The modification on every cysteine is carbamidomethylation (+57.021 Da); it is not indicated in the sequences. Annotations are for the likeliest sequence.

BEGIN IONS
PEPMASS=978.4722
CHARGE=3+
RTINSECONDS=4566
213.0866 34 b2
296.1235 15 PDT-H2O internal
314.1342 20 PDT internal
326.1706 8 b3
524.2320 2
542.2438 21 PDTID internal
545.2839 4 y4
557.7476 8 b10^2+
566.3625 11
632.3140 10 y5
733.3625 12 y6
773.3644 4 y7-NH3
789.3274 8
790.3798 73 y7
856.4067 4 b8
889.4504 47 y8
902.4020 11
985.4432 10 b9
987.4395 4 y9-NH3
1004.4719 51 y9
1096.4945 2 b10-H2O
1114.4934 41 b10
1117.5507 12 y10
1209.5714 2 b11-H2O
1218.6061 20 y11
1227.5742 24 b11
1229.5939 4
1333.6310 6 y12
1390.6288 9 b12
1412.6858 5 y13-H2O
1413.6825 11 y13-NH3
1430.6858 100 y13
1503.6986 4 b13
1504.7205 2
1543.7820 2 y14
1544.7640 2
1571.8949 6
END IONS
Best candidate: (+26)-DALKSGEEEELYLPDTIDVGTSNQQR
Reliability: probable, 85%
Mods: an acetaldehyde adduct on the N-terminus
Theoretical neutral mass: 2932.3938 Da
Bonds covered: 17 of 25
From protein: Ras-related protein RABG3f (RABG3F, Q9LS94)
Organism: Arabidopsis thaliana
Precursor neutral mass: 2932.395 Da

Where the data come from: Sample organism: Arabidopsis thaliana. The sample: strain: Col-0; material: roots; treatment: naphthyl acetic acid; dose: 5 µM; time: 3 days after treatment (17 days growth); medium: 0.3x Murashige and Skoog, 1% sucrose, liquid; extract: anti-GFP co-immunoprecipitation of crosslinked microsomes. Digestion of the proteins employed trypsin. The instrument in this experiment was Q Exactive.